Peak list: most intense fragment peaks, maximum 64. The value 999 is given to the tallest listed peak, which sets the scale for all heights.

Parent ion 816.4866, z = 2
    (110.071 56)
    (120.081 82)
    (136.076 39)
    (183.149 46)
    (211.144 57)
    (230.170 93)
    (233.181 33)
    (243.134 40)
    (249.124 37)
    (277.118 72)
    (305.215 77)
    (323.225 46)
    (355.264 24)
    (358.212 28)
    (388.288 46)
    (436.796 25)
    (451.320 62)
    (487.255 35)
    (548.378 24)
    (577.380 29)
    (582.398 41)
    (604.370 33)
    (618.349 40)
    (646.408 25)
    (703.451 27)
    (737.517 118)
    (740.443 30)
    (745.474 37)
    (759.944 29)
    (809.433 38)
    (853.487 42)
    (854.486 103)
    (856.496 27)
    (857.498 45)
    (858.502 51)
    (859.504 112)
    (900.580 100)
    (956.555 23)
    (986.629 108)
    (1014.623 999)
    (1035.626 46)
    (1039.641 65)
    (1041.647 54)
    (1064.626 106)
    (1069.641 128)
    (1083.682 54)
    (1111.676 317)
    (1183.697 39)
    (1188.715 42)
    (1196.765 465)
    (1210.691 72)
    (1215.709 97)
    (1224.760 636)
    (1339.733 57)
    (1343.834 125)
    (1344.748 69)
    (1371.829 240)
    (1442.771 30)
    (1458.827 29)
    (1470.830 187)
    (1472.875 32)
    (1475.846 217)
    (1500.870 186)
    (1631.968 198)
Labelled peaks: 120.08 imm. F | 136.08 imm. Y | 183.15 internal-PL-CO | 211.14 internal-PL | 243.13 y2-H2O | 249.12 internal-FE-CO | 277.12 internal-FE | 305.22 intact tag | 358.21 internal-PLF | 487.26 internal-PLFE | 604.37 b5-NH3^2+ | 618.35 y5 | 737.52 b1 | 900.58 b2 | 986.63 a3 | 1014.62 b3 | 1083.68 a4 | 1111.68 b4 | 1196.77 a5 | 1224.76 b5 | 1343.83 a6 | 1371.83 b6 | 1472.88 a7 | 1500.87 b7 | 1631.97 precursor
Matches: {"(tmtpro)-K(tmtpro)YNPLFEL": "99%"}
Modifications: a TMTpro tag on the N-terminus and a TMTpro tag on K1 | Molecular formula: C66[13C]14H124N12[15N]4O19 | Error: +0.4 ppm | Bonds covered: 7 of 7 | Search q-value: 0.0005 | Protein's organism: Rattus norvegicus | Measured neutral mass: 1630.959 Da | Stretches of unproven order: none

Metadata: organism=Rattus norvegicus. Sample conditions: material: hippocampus; time: young adult (8 weeks old at start); tmt mix: ethanol gavage and water gavage rats; fraction: 15. For digestion, trypsin was used. Mass spectrometer used: Q Exactive HF.